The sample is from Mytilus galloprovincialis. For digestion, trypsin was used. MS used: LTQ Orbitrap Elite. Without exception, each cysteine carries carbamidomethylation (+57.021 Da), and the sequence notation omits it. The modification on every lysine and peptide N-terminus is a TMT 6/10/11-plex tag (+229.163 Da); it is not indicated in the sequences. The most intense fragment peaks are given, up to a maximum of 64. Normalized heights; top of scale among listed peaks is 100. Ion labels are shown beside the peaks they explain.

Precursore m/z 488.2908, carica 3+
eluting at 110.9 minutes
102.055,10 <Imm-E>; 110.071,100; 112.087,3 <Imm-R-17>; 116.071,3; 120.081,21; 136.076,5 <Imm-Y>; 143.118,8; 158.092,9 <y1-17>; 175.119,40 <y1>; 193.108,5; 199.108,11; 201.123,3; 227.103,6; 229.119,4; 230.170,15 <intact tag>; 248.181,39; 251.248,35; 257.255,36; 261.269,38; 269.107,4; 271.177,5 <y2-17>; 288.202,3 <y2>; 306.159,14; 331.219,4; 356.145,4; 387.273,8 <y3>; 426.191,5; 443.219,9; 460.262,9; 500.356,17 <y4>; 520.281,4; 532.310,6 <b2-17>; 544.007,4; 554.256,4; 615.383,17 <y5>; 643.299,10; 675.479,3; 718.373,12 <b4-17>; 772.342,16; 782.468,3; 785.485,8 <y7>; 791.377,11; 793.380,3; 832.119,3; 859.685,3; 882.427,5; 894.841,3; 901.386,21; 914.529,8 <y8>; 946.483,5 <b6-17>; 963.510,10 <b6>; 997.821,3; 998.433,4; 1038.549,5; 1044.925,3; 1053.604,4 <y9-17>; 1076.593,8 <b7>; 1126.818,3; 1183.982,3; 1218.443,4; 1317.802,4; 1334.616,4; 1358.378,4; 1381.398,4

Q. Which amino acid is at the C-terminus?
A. Arginine (R)

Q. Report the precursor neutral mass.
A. With 1.00728 as the proton mass, (m/z − 1.00728) × 3 = 1461.851 Da.

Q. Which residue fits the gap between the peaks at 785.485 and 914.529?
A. Observed 129.044, residue mass 129.043, matched to glutamate (E).

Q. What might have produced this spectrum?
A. YREGLDLVIR
Confidence: 95%
Competing matches: YREGLDLVLR (confidence 5%)
I/L variants: identical fragment masses.

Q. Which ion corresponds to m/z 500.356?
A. m/z 500.356 is y4: the last 4 residues (LVIR), charge 1+.